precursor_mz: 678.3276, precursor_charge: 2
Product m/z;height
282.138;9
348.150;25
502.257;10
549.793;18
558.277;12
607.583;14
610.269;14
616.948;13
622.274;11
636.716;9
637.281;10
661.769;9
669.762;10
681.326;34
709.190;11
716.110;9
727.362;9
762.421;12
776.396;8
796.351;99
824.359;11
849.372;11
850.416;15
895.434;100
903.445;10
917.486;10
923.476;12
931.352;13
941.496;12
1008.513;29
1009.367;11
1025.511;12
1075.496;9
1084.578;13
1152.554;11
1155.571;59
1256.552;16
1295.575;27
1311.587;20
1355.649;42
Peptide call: AEFIVDTRNAGY - 0.99
Modified residues: none; Formula: C60H90N16O20; Calculated monoisotopic mass: 1354.6517 Da; Precursor mass error: -8.2 ppm; Bond coverage: 6 of 11; Measured neutral mass: 1354.641 Da; Residues whose order the peaks leave open: A1-E2, R8-Y12
Peak annotations:
- y6, 681.326
- y7, 796.351
- y8, 895.434
- y9, 1008.513
- y10, 1155.571
- b3, 348.150
- b7, 776.396
- precursor, 1355.649

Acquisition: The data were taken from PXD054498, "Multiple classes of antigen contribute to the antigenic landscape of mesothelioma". This one is from Homo sapiens. Experimental condition: material: pleural effusion cells; clinical group: epithelioid malignant pleural mesothelioma; extract: HLA class I peptides (W6/32 immunoprecipitation). Digestion protocol: none (no protease). MS used: Bruker Daltonics timsTOF series.